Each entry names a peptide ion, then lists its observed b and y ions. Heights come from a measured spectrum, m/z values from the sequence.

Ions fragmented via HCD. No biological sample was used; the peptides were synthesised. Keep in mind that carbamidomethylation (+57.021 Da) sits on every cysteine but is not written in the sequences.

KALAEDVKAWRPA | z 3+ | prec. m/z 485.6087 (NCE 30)
187.108 121 y2
200.139 71 b2
300.666 20 y5++
313.223 20 b3
343.209 81 y3
364.714 303 y6++
384.261 30 b4
414.248 595 y7++
428.250 10 b8++
463.769 20 b9++
471.761 71 y8++
513.303 30 b5
529.288 293 y4
536.283 81 y9++
571.801 212 y10++
600.325 999 y5
628.330 928 b6
663.862 555 y12++
727.398 131 b7
728.420 272 y6
827.489 50 y7
942.516 40 y8
1071.558 30 y9
1142.595 30 y10

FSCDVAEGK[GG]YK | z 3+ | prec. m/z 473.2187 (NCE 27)
147.113 280 y1
235.108 120 b2
276.661 60 y3++
305.171 50 y4++
310.176 220 y2
405.211 80 y6++
510.165 509 b4
552.314 280 y3
592.274 90 y9++
609.234 460 b5
609.336 999 y4
635.790 80 y10++
680.271 180 b6
738.378 859 y5
809.415 390 y6
1023.511 90 y8

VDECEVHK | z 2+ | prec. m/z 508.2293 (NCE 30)
147.113 210 y1
215.103 430 b2
284.172 280 y2
336.660 50 y5++
344.145 50 b3
383.240 80 y3
401.182 210 y6++
458.695 519 y7++
512.283 60 y4
672.313 350 y5
801.356 519 y6
869.346 40 b7
916.383 999 y7

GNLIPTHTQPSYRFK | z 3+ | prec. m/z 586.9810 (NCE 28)
147.113 20 y1
172.072 230 b2
285.156 350 b3
398.240 30 b4
399.219 20 y6++
573.799 20 b11++
582.301 90 y9++
632.825 50 y10++
681.352 999 y11++
737.894 230 y12++
794.436 70 y13++
797.430 130 y6
925.489 30 y7
1026.537 40 y8

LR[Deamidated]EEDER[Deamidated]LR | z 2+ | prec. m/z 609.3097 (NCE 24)
175.119 150 y1
271.176 480 b2
288.203 320 y2
400.219 100 b3
445.288 70 y3
474.225 90 y7++
529.262 10 b4
552.768 160 y8++
574.331 100 y4
689.358 170 y5
818.400 270 y6
930.416 180 b7
947.443 999 y7
1043.500 10 b8

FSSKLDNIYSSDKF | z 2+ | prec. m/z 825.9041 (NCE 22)
166.086 58 y1
235.108 96 b2
294.181 653 y2
409.208 173 y3
450.235 346 b4
496.240 250 y4
563.319 384 b5
583.272 577 y5
665.338 211 y11++
678.346 442 b6
708.854 999 y12++
743.365 999 b13++
746.336 672 y6
752.370 768 y13++
792.389 192 b7
859.420 115 y7
905.473 615 b8
973.463 423 y8
1068.536 519 b9
1088.490 596 y9
1155.568 211 b10
1201.573 557 y10
1329.668 96 y11
1357.627 461 b12
1416.701 77 y12

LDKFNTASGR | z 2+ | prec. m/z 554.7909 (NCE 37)
175.119 80 y1
229.118 50 b2
232.140 40 y2
319.172 100 y3
357.213 30 b3
390.210 210 y4
440.735 260 y8++
491.257 320 y5
498.249 110 y9++
504.282 130 b4
605.300 859 y6
752.369 999 y7
880.464 120 y8
995.490 80 y9

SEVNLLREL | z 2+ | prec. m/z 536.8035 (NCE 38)
132.102 40 y1
217.082 929 b2
316.150 60 b3
417.246 300 y3
430.193 30 b4
530.330 500 y4
543.277 30 b5
643.414 410 y5
757.457 999 y6
812.462 20 b7
856.525 709 y7
941.505 20 b8
985.568 20 y8

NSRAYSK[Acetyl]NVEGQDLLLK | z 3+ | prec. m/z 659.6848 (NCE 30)
147.113 150 y1
202.082 10 b2
260.197 160 y2
358.183 50 b3
373.281 110 y3
425.214 140 b7++
429.220 60 b4
482.236 310 b8++
486.365 100 y4
531.770 370 b9++
592.284 340 b5
601.392 100 y5
679.316 250 b6
729.451 70 y6
746.345 20 b13++
786.472 839 y7
849.421 380 b7
915.515 999 y8
963.464 589 b8
1014.583 190 y9
1062.533 90 b9
1128.626 160 y10
1191.575 30 b10

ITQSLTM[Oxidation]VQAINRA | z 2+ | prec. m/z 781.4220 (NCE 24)
215.139 118 b2
246.156 118 y2
343.198 59 b3
360.199 411 y3
430.230 176 b4
473.283 235 y4
543.314 118 b5
544.320 470 y5
672.379 470 y6
674.356 353 y12++
724.880 235 y13++
736.898 118 b13++
771.447 294 y7
890.465 118 b8
918.483 235 y8
1018.524 118 b9
1019.530 999 y9
1089.561 118 b10
1132.614 176 y10
1202.645 59 b11
1219.646 470 y11
1347.705 118 y12

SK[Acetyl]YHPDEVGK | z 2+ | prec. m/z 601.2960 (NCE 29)
147.113 210 y1
204.134 450 y2
258.145 669 b2
303.203 190 y3
391.196 50 y7++
421.208 260 b3
432.245 100 y4
450.198 20 b7++
472.727 80 y8++
547.272 80 y5
557.780 80 y9++
558.267 450 b4
644.325 999 y6
770.347 130 b6
781.384 370 y7
899.389 270 b7
944.447 519 y8
998.458 270 b8
1055.479 180 b9

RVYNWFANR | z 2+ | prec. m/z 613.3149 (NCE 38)
175.119 999 y1
256.177 90 b2
289.162 100 y2
360.199 240 y3
419.240 140 b3
433.719 10 b6++
507.267 240 y4
533.283 599 b4
535.264 20 y8++
693.347 240 y5
719.362 569 b5
807.390 240 y6
866.431 250 b6
937.468 170 b7
970.453 509 y7
1051.511 160 b8
1069.521 360 y8